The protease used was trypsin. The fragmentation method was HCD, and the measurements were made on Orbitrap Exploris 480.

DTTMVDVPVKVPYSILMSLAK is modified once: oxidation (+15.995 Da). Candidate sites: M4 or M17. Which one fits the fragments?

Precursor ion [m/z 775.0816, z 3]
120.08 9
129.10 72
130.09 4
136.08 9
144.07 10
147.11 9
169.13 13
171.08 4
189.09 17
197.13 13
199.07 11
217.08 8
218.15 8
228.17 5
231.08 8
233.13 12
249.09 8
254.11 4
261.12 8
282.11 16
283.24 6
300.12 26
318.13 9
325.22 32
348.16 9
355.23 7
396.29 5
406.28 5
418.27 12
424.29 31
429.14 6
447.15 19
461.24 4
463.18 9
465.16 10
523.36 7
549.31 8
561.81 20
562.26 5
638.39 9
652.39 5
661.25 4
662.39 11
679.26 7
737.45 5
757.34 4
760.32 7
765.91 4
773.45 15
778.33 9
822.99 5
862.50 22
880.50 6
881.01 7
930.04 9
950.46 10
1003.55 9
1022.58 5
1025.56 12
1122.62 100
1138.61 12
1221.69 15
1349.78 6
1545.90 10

On the basis of y10(2+) at 561.81, y8 at 862.50 and y10 at 1122.62, the site that fits is M4, not M17. The site is M4, and the peptide is written DTTM[Oxidation]VDVPVKVPYSILMSLAK.

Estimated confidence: almost certain, 99%
Peaks accounted for: 129.10 = y1-H2O | 130.09 = y1-NH3 | 136.08 = Y immonium | 147.11 = y1 | 169.13 = internal VP-CO | 189.09 = a2 | 197.13 = internal VP | 199.07 = b2-H2O | 217.08 = b2 | 218.15 = y2 | 228.17 = internal VK | 231.08 = internal TM[Oxidation]-H2O | 233.13 = internal PY-CO | 249.09 = internal TM[Oxidation] | 261.12 = internal PY | 300.12 = b3-H2O | 318.13 = b3 | 325.22 = internal PVK | 348.16 = internal TM[Oxidation]V | 418.27 = y4 | 424.29 = internal VPVK | 447.15 = b4-H2O | 461.24 = internal PYSI | 463.18 = internal TM[Oxidation]VD | 465.16 = b4 | 549.31 = y5 | 561.81 = y10(2+) | 661.25 = b6-H2O | 662.39 = y6 | 679.26 = b6 | 760.32 = b7-H2O | 773.45 = y14(2+) | 778.33 = b7 | 822.99 = y15(2+) | 862.50 = y8 | 880.50 = y16(2+) | 881.01 = y16(2+) isotope | 930.04 = y17(2+) | 1003.55 = y18(2+) | 1025.56 = y9 | 1122.62 = y10 | 1221.69 = y11 | 1349.78 = y12 | 1545.90 = y14